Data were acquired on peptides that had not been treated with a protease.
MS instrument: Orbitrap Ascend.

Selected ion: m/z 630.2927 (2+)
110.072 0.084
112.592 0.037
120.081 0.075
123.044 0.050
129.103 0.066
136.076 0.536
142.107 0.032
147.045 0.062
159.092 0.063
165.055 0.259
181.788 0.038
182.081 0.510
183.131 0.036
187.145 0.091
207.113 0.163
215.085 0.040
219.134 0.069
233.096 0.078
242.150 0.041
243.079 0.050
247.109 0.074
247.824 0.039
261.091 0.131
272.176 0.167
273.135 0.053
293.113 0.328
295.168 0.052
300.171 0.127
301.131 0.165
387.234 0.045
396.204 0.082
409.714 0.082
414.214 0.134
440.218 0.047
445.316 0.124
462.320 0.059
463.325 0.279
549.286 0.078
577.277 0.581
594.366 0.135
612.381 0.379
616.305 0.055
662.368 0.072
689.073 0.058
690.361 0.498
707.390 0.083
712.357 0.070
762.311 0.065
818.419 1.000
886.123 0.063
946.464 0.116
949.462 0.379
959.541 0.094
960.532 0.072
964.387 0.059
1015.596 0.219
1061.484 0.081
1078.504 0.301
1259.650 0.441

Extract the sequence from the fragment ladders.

The precursor at m/z 630.2927, charge 2+, has a neutral mass of 1258.571 Da.

b ions read from the N-terminal end; the starting point is a proton (1.007):
b2 301.131: +300.124 = possibly H + Y, or N + W
b3 414.214: +113.083 = L/I
b4 577.277: +163.063 = Y
b5 690.361: +113.084 = L/I
b6 818.419: +128.058 = Q
b7 949.462: +131.043 = M
b8 1078.504: +129.042 = E
Going from the last b ion to the whole peptide (MH+ minus water): 163.06 = Y

These singly charged ions give only part of the sequence: [300.124]LYLQMEY. Read L as L or I.

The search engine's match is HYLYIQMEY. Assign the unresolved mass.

300.124 Da is HY, whose residues add up to 300.122.
The peptide's calculated mass is 1258.569 Da.

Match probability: 0.99
Peak assignments:
| m/z | ion |
|---|---|
| 182.08 | y(1) |
| 301.13 | b(2) |
| 414.21 | b(3) |
| 577.28 | b(4) |
| 690.36 | b(5) |
| 818.42 | b(6) |
| 409.71 | b(6)^2 |
| 949.46 | b(7) |
| 1078.50 | b(8) |
| 293.11 | y(2)-18 |
| 396.20 | b(3)-18 |
| 1061.48 | b(8)-17 |
| 273.14 | a(2) |
| 549.29 | a(4) |
| 662.37 | a(5) |
| 233.10 | int(ME-28) |
| 242.15 | int(IQ) |
| 243.08 | int(ME-18) |
| 261.09 | int(ME) |
| 440.22 | int(YLY) |
| 110.07 | H immonium |
| 136.08 | Y immonium |